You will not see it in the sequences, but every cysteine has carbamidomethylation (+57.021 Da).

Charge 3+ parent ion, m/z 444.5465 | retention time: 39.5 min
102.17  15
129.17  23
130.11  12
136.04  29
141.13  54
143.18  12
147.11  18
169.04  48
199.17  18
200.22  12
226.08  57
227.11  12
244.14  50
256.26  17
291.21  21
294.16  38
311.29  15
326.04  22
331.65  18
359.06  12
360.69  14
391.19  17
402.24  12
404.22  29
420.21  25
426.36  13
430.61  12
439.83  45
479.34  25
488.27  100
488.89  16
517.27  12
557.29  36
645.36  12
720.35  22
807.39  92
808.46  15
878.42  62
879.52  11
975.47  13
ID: ENLPASYHEGSK
Estimated confidence: 99%
Formula: C57H86N16O21
Intensity explained: 68%
Residues whose order the peaks leave open: E1-N2, G10-S11
Annotated peaks:
102.17  a1
129.17  y1-H2O
136.04  immonium Y
147.11  y1
226.08  b2-H2O
244.14  b2
291.21  y3
326.04  y9³⁺
360.69  y6²⁺
402.24  y4-H2O
404.22  y7²⁺
420.21  y4
439.83  y8²⁺
479.34  y9-H2O²⁺
488.27  y9²⁺
557.29  y5
720.35  y6
807.39  y7
808.46  y7+i
878.42  y8
879.52  y8+i
975.47  y9

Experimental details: Organism: Salmonella phage SPN3US. Sample conditions: material: cells; medium: M9CA medium with glucose. The digesting enzyme was trypsin. For these measurements the instrument was Orbitrap Fusion Lumos. Fragment tolerance: 0.5 m/z.